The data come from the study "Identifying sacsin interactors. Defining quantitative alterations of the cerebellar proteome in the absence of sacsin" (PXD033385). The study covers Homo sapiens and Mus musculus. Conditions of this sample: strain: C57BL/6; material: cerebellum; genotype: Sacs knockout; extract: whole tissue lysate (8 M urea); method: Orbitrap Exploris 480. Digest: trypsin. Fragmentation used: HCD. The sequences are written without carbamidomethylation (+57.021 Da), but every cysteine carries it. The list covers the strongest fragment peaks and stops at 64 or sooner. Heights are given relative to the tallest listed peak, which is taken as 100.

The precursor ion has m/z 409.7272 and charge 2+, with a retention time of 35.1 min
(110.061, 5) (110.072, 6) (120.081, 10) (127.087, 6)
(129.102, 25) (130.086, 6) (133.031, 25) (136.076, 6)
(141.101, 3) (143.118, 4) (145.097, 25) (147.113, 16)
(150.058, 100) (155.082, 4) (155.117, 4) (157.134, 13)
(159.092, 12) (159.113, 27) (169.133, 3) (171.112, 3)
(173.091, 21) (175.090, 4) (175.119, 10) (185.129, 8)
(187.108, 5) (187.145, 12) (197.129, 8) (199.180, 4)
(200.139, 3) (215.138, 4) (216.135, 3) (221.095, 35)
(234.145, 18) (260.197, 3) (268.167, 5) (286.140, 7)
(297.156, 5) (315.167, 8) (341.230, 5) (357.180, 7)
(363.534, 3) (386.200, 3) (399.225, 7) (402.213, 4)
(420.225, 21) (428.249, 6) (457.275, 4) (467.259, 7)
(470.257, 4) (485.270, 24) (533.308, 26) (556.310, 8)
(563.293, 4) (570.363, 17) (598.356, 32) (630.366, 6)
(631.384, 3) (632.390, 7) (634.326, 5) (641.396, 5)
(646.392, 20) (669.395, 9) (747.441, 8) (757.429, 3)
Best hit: KADIGIAM, secure
Mods: none
Molecular formula: C35H63N9O11S
Error: +3.7 ppm
Cleavages seen: 6 of 7
Neutral mass: 817.440 Da
Cleavage: one end was not made by the enzyme
Ion assignments: {"y1": 150.058, "b2": 200.139, "y2": 221.095, "DIG internal": 286.140, "b3-H2O": 297.156, "b3": 315.167, "DIGI internal": 399.225, "b4": 428.249, "a5": 457.275, "b5-H2O": 467.259, "b5": 485.270, "a6": 570.363, "b6": 598.356, "a7": 641.396, "b7": 669.395}